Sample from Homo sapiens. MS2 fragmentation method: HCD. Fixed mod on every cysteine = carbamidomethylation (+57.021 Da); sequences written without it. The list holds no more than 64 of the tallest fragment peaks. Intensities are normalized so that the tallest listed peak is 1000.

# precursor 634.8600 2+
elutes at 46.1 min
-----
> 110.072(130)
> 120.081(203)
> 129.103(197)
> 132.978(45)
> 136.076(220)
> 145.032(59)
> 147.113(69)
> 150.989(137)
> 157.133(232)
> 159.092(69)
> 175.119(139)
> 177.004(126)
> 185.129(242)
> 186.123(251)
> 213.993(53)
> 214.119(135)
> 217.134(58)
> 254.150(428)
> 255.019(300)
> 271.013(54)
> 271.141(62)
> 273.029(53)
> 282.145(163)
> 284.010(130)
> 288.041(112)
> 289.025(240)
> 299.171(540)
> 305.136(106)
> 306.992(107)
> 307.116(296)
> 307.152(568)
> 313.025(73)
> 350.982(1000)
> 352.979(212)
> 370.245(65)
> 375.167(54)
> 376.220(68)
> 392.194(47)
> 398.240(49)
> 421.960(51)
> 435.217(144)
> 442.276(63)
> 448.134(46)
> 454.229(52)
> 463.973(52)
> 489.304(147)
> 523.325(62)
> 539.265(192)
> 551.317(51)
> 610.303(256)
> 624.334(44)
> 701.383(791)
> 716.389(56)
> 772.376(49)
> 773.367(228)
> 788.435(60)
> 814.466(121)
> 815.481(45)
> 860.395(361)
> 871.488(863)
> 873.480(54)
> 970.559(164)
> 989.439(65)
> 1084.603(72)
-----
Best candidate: ALNVGLPDLQTK
ID confidence: highly likely
Chemical formula: C56H97N15O18
Monoisotopic mass: 1267.7136 Da
Mass error: -6.4 ppm
Share of listed intensity explained: 35%
Cleavages seen: 8 of 11
Organism: Homo sapiens
Precursor neutral mass: 1267.705 Da
Residues whose order the peaks leave open: A1-L2, P7-D8, Q10-T11
What each peak is:
| m/z | ion |
|---|---|
| 871.49 | y8 |
| 701.38 | y6 |
| 299.17 | b3 |
| 185.13 | b2 |
| 157.13 | a2 |
| 129.10 | y1-H2O |
| 970.56 | y9 |
| 282.15 | b3-NH3 |
| 489.30 | y4 |
| 814.47 | y7 |
| 1084.60 | y10 |
| 147.11 | y1 |
| 376.22 | y3 |
| 370.25 | a4 |
| 271.14 | internal-NVG |
| 454.23 | internal-PDLQ |
| 551.32 | b6-NH3 |
| 398.24 | b4 |